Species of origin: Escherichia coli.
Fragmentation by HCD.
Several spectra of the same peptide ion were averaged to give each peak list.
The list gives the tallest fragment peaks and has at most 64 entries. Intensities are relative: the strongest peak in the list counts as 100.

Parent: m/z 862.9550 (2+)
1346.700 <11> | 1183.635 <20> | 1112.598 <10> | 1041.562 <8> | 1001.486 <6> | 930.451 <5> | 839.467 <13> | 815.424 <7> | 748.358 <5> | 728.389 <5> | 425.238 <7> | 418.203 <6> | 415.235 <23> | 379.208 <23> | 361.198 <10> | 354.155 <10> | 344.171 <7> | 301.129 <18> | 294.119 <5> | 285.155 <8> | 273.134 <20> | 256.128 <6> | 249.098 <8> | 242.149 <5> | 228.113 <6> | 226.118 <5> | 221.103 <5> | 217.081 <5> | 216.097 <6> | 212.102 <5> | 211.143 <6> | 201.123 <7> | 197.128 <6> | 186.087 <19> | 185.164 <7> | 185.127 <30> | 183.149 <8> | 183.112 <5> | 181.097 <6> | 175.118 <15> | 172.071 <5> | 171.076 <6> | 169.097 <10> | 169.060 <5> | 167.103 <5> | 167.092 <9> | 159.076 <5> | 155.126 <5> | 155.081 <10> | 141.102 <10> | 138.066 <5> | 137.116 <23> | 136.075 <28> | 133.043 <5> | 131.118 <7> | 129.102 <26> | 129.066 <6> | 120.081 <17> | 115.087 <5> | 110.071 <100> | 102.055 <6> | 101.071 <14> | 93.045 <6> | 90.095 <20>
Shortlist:
1) LQHYAATTPIVDMVR(+10.01), almost certain, 99%
PTMs: a heavy SILAC label on R15
Elemental formula: C70[13C]6H123N17[15N]4O22S
Explained intensity: 42%
Source protein: Sulfite reductase [NADPH] flavoprotein alpha-component (cysJ, P38038)
Taxon: Escherichia coli
Explained peaks: y1 = 185.127, y3 = 415.235, y7 = 839.467, y9 = 1041.562, y10 = 1112.598, y11 = 1183.635, y12 = 1346.700, b2 = 242.149, b3 = 379.208, b3-H2O = 361.198, int. PIVD = 425.238, Imm-Q = 101.071, Imm-H = 110.071, Imm-Y = 136.075